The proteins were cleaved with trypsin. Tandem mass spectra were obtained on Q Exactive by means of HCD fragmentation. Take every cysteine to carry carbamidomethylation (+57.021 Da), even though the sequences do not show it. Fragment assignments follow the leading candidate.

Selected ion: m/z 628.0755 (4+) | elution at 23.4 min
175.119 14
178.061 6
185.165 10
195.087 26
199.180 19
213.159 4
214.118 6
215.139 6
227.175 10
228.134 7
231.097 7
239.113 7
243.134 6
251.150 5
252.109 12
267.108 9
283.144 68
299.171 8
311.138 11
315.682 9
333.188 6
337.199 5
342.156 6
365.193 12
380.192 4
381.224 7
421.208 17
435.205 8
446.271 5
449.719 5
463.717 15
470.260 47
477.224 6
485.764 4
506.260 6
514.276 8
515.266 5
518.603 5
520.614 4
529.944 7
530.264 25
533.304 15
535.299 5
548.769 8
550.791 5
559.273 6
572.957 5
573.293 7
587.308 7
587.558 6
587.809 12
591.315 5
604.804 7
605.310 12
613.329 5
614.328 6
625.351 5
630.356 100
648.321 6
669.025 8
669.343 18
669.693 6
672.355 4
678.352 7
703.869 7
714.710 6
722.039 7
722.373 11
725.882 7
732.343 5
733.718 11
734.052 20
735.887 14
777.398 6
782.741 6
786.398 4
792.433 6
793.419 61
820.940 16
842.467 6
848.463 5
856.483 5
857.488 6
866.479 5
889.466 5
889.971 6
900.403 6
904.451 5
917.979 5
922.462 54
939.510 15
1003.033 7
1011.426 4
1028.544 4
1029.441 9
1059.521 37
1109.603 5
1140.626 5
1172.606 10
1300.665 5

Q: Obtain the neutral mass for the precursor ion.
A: A neutral mass of 2508.273 Da follows from (m/z − 1.00728) × 4.

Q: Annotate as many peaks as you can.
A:
* 175.119 = y1
* 333.188 = y3
* 446.271 = y4
* 533.304 = y5
* 630.356 = y6
* 315.682 = y6^2
* 793.419 = y7
* 922.462 = y8
* 1059.521 = y9
* 530.264 = y9^2
* 1172.606 = y10
* 1300.665 = y11
* 735.887 = y13^2
* 792.433 = y14^2
* 820.940 = y15^2
* 889.466 = y16^2
* 917.979 = y17^2
* 1003.033 = y19^2
* 669.025 = y19^3
* 714.710 = y20^3
* 733.718 = y21^3
* 782.741 = y22^3
* 587.308 = y22^4
* 311.138 = b2
* 732.343 = b7
* 435.205 = b8^2
* 463.717 = b9^2
* 548.769 = b11^2
* 605.310 = b12^2
* 669.343 = b13^2
* 725.882 = b14^2
* 529.944 = b15^3
* 572.957 = b16^3
* 613.329 = y6-NH3
* 904.451 = y8-H2O
* 283.144 = a2
* 195.087 = int GH
* 228.134 = int GLG
* 239.113 = int HE-CO
* 251.150 = int IH
* 252.109 = int GHG
* 267.108 = int HE
* 299.171 = int GLQ
* 342.156 = int FGH
* 365.193 = int GHGL
* 380.192 = int IHE
* 573.293 = b16^3 iso1
* 587.558 = y22^4 iso1
* 587.809 = y22^4 iso2
* 734.052 = y21^3 iso1
* 889.971 = y16^2 iso1

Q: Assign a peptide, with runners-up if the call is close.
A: YFGHGLGHGIGLQIHEYPSLSAR (99%)